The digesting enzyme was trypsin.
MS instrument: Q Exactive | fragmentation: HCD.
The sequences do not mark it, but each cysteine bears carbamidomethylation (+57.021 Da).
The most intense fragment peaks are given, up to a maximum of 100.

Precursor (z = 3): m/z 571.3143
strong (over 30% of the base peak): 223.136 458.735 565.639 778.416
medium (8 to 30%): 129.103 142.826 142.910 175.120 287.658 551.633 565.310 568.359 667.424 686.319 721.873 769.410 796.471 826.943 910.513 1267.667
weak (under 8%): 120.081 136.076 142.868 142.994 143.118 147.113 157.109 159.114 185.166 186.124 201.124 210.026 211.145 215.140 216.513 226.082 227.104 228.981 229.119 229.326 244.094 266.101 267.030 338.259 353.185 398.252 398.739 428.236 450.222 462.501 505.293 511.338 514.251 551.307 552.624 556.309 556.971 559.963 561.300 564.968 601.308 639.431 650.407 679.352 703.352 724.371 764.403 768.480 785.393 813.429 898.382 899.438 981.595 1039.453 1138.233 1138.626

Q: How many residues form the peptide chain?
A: Residues: 15.

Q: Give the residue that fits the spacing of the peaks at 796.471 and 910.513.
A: For a gap of 114.042, the match is asparagine (N), with residue mass 114.043.

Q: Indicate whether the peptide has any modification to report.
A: No modification to report.

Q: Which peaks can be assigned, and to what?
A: y1-H2O 157.109, y1 175.120, int(VE-CO) 201.124, y3++ 223.136, int(EN-H2O) 226.082, int(VE) 229.119, int(EN) 244.094, y4++ 287.658, b4 398.252, b8++ 398.739, y3-NH3 428.236, y7-NH3++ 450.222, y7++ 458.735, b10++ 505.293, b5 511.338, y8-H2O++ 514.251, b11-NH3++ 561.300, precursor-H2O+++ 565.310, precursor-NH3+++ 565.639, b6 568.359, a7 639.431, b7-NH3 650.407, b7 667.424, y5-NH3 686.319, y5 703.352, y13++ 721.873, a8 768.480, b14++ 769.410, y14++ 778.416, y6-NH3 785.393, b8 796.471, y7-NH3 899.438, b9 910.513, b11 1138.626, b12 1267.667

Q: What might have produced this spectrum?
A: RLAGIGVENVEENRR, probability 99%

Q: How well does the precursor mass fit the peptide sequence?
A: The calculated m/z equals 571.3115; accordingly, the error equals +5.0 ppm.

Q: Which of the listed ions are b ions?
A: b4, b5, b6, b7, b8, b9, b10, b11, b12 and b14.

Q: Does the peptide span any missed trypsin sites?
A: The sequence shows 2: after R1 and R14.

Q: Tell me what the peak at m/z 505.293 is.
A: m/z 505.293 = b10++; the first 10 residues (RLAGIGVENV), charge 2+.